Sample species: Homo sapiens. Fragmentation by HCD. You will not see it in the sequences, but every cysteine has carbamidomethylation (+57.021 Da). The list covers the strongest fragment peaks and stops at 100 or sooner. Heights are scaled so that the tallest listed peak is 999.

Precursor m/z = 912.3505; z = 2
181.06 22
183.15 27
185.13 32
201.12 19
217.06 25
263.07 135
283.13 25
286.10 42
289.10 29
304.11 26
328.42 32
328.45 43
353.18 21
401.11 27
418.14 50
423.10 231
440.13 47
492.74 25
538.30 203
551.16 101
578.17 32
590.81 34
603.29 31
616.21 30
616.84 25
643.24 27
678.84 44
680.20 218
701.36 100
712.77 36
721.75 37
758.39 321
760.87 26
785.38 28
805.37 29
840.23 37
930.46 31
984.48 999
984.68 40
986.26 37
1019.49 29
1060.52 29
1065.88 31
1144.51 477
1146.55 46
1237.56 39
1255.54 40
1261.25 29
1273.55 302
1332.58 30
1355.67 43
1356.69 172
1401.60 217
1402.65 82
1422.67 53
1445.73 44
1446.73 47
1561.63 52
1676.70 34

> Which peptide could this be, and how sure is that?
{"M[Oxidation]DCQECPEGYRVTY": 0.99}

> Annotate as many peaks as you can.
201.12 int. VT, 263.07 b2, 283.13 y2, 289.10 int. CQ, 418.14 int. CQE, 423.10 b3, 492.74 y8^2+, 538.30 y4, 551.16 b4, 578.17 int. CQEC, 603.29 int. PEGYR, 616.21 b5-CH4SO, 680.20 b5, 701.36 y5, 712.77 b11-H2O^2+, 721.75 b11^2+, 758.39 y6, 840.23 b6, 984.48 y8, 1144.51 y9, 1255.54 y10-H2O, 1273.55 y10, 1401.60 y11, 1561.63 y12

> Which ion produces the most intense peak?
That peak, m/z 984.48, is y8: the last 8 residues (PEGYRVTY), charge 1+.